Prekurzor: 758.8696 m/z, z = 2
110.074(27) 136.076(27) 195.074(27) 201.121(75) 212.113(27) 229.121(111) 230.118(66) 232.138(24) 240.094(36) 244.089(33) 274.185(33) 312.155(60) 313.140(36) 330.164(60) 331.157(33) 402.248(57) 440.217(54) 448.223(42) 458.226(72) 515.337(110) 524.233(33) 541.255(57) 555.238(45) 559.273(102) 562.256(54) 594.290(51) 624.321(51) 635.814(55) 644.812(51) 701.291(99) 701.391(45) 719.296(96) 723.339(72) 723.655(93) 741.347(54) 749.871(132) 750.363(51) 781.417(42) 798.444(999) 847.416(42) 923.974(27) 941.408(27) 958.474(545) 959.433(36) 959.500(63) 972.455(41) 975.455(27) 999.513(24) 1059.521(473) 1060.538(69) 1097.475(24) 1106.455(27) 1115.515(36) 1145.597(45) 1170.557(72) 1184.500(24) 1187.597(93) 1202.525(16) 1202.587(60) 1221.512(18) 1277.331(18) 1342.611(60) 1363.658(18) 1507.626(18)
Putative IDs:
* DLTQTC[Carbamidomethyl]PGELQVR - 0.90
PTMs: carbamidomethylation on C6 | Chemical formula: C62H105N19O23S | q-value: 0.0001 | Residues whose order the peaks leave open: D1-L2, G8-E9
Fragment matches: {"201.12": "a(2)", "229.12": "b(2)", "274.19": "y(2)", "312.16": "b(3)-H2O", "330.16": "b(3)", "331.16": "int(TQT)", "402.25": "y(3)", "440.22": "b(4)-H2O", "458.23": "b(4)", "515.34": "y(4)", "541.26": "b(5)-H2O", "559.27": "b(5)", "594.29": "y(10)^2", "635.81": "y(11)-H2O^2", "644.81": "y(11)^2", "701.29": "b(6)-H2O", "701.39": "y(6)", "719.30": "b(6)", "749.87": "p-H2O^2", "750.36": "p-NH3^2", "781.42": "y(7)-NH3", "798.44": "y(7)", "958.47": "y(8)", "1059.52": "y(9)", "1097.48": "b(10)-H2O", "1115.52": "b(10)", "1170.56": "y(10)-NH3", "1187.60": "y(10)", "1342.61": "b(12)"}

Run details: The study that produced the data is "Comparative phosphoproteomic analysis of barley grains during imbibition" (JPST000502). Sample conditions: organism: Hordeum vulgare; strain: Golden Promise; material: embryo; extract: phosphopeptide enrichment (HAMMOC, titania). Protein cleavage by trypsin. Acquired on TripleTOF 5600.